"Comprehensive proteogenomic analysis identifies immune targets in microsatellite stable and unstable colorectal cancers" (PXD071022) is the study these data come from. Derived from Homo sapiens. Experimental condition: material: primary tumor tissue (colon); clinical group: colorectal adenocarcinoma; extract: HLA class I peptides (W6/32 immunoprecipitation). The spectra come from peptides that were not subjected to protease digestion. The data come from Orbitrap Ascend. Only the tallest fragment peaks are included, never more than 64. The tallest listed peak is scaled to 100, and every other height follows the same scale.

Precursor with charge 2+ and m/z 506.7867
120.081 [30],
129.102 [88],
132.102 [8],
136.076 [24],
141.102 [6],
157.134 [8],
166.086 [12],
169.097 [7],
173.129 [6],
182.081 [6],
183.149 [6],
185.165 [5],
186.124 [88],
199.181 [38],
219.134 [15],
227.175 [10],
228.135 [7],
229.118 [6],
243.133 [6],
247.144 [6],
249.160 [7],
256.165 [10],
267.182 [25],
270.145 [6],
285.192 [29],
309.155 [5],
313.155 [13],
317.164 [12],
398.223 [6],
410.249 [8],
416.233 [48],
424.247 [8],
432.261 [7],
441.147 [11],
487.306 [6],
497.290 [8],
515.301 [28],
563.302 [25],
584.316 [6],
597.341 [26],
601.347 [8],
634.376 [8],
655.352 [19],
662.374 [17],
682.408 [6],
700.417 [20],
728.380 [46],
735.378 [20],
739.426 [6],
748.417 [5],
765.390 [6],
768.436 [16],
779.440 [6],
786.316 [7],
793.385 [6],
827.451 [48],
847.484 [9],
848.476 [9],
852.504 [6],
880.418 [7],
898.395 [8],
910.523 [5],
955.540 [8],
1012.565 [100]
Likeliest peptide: GKVMGKVFF (prob. 99%)
Molecular formula: C49H77N11O10S; Monoisotopic mass: 1011.5576 Da; Matched intensity: 53%; Protein match: E3 ubiquitin-protein ligase synoviolin (SYVN1, Q86TM6); Protein positions: 58-66
Fragment annotation:
immonium F: 120.081
y1: 166.086
b2-NH3: 169.097
b2: 186.124
internal VF: 247.144
b3-H2O: 267.182
b3: 285.192
y2: 313.155
internal MGK: 317.164
b4-H2O: 398.223
b4: 416.233
b8++: 424.247
internal GKVF: 432.261
y5: 597.341
b6: 601.347
b7-H2O: 682.408
b7: 700.417
y6: 728.380
y7: 827.451
b8: 847.484
y8: 955.540
parent: 1012.565